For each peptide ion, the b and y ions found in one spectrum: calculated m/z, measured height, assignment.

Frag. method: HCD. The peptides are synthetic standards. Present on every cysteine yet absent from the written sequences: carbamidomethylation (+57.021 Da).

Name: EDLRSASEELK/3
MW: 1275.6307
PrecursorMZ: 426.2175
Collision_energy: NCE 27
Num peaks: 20
147.113 205 y_1
245.077 22 b_2
259.645 4 y_4²⁺
260.197 336 y_2
303.161 99 y_5²⁺
338.679 6 y_6²⁺
389.239 163 y_3
460.246 338 y_8²⁺
514.262 6 b_4
516.788 307 y_9²⁺
518.282 239 y_4
574.301 227 y_10²⁺
601.294 7 b_5
605.314 999 y_5
672.331 11 b_6
676.351 59 y_6
759.363 12 b_7
763.383 82 y_7
888.406 32 b_8
1017.448 8 b_9

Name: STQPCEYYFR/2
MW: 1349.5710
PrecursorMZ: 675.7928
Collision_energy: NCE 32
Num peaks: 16
175.119 50 y_1
189.087 51 b_2
317.146 16 b_3
322.187 49 y_2
414.198 2 b_4
469.197 20 y_6²⁺
485.251 74 y_3
517.724 229 y_7²⁺
581.753 2 y_8²⁺
648.314 120 y_4
703.272 1 b_6
777.357 91 y_5
866.335 1 b_7
937.387 117 y_6
1034.440 999 y_7
1162.499 40 y_8

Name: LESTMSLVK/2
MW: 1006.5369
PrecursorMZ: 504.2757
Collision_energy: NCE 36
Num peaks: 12
147.113 257 y_1
243.134 554 b_2
246.181 354 y_2
330.166 26 b_3
339.696 8 y_6²⁺
359.265 174 y_3
446.297 327 y_4
577.338 209 y_5
649.286 12 b_6
678.385 156 y_6
765.417 999 y_7
894.460 353 y_8

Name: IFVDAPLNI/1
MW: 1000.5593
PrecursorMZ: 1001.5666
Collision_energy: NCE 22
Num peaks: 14
246.145 42 y_2
261.160 16 b_2
359.229 7 y_3
360.228 7 b_3
456.282 999 y_4
475.255 19 b_4
527.319 124 y_5
546.292 142 b_5
642.346 71 y_6
643.345 54 b_6
741.414 50 y_7
756.429 113 b_7
870.472 170 b_8
888.483 10 y_8

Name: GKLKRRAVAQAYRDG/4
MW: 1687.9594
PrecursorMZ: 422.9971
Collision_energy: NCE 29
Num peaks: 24
186.124 70 b_2
191.066 33 y_2
255.619 64 y_4²⁺
270.852 20 b_7³⁺
291.138 54 y_5²⁺
299.208 13 b_3
303.875 35 b_8³⁺
327.554 204 b_9³⁺
347.167 366 y_3
370.240 405 b_10³⁺
393.919 41 b_11³⁺
405.775 16 b_7²⁺
455.309 96 b_8²⁺
464.260 35 y_12³⁺
490.827 636 b_9²⁺
501.955 523 y_13³⁺
510.231 999 y_4
538.650 35 b_14³⁺
544.653 27 y_14³⁺
554.857 750 b_10²⁺
581.268 794 y_5
590.375 165 b_11²⁺
671.907 15 b_12²⁺
709.326 30 y_6

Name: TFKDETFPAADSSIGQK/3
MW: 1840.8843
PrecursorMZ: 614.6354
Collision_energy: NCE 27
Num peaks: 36
147.113 22 y_1
249.123 33 b_2
275.171 10 y_2
310.174 3 y_6²⁺
332.193 60 y_3
361.671 15 b_6²⁺
367.688 4 y_7²⁺
377.218 7 b_3
403.206 9 y_8²⁺
435.206 22 b_7²⁺
445.277 28 y_4
483.732 57 b_8²⁺
487.251 999 y_10²⁺
492.245 18 b_4
519.251 29 b_9²⁺
532.309 37 y_5
554.769 7 b_10²⁺
560.785 31 y_11²⁺
612.283 5 b_11²⁺
619.341 103 y_6
621.288 144 b_5
655.799 2 b_12²⁺
699.315 4 b_13²⁺
722.336 105 b_6
733.344 1 y_14²⁺
734.368 160 y_7
797.391 20 y_15²⁺
805.405 263 y_8
869.404 227 b_7
870.926 2 y_16²⁺
876.442 154 y_9
973.495 177 y_10
1037.494 12 b_9
1108.531 2 b_10
1120.563 1 y_11
1465.681 1 y_14

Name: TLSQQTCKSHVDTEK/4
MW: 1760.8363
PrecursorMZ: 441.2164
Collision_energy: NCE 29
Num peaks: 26
147.113 191 y_1
215.139 215 b_2
276.155 30 y_2
296.153 13 y_5²⁺
364.682 37 y_6²⁺
377.203 158 y_3
402.192 23 y_10³⁺
408.198 41 y_7²⁺
444.879 20 y_11³⁺
472.246 52 y_8²⁺
487.565 56 y_12³⁺
492.230 156 y_4
496.237 28 b_13³⁺
516.575 999 y_13³⁺
539.251 18 b_14³⁺
552.261 167 y_9²⁺
554.270 199 y_14³⁺
591.298 147 y_5
602.785 350 y_10²⁺
666.814 366 y_11²⁺
728.357 61 y_6
730.844 38 y_12²⁺
774.360 60 y_13²⁺
815.389 85 y_7
943.484 31 y_8
1103.515 31 y_9

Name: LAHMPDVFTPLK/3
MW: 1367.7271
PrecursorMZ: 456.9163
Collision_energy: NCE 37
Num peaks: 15
147.113 464 y_1
179.128 15 y_3²⁺
185.128 16 b_2
260.197 251 y_2
322.187 999 b_3
333.157 89 b_6²⁺
357.250 864 y_3
453.228 403 b_4
458.297 336 y_4
605.366 166 y_5
665.308 228 b_6
704.434 20 y_6
764.376 126 b_7
819.461 22 y_7
916.514 59 y_8